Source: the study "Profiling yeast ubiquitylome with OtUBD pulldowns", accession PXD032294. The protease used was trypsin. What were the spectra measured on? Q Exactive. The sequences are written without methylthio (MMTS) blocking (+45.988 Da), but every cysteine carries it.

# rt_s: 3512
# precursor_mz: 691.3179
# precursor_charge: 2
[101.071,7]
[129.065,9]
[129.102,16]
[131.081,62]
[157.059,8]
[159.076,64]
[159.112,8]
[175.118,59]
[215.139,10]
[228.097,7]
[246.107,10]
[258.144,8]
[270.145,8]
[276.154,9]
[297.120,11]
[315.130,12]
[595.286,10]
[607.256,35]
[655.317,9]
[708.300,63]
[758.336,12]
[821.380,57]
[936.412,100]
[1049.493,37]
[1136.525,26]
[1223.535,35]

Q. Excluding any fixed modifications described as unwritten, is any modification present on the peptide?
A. No, nothing to report.

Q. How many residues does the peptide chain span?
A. 13 residues long.

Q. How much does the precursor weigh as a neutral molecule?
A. (m/z − 1.00728) × 2 = 1380.621 Da.

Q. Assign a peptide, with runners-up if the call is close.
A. SASSLDLTSDEEK (confidence 0.99)

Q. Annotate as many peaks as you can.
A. 936.412 is y8, 159.076 is b2, 708.300 is y6, 131.081 is a2, 821.380 is y7, 1049.493 is y9, 607.256 is y5, 1136.525 is y10, 129.102 is y1-H2O, 315.130 is b4-H2O, 215.139 is LT internal, 246.107 is b3, 276.154 is y2, 258.144 is y2-H2O, 228.097 is b3-H2O

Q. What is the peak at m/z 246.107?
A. mz=246.107; ion=b3; description=the first 3 residues (SAS), charge 1+

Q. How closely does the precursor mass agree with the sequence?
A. Taking 691.3201 as the calculated m/z, the error equals -3.2 ppm.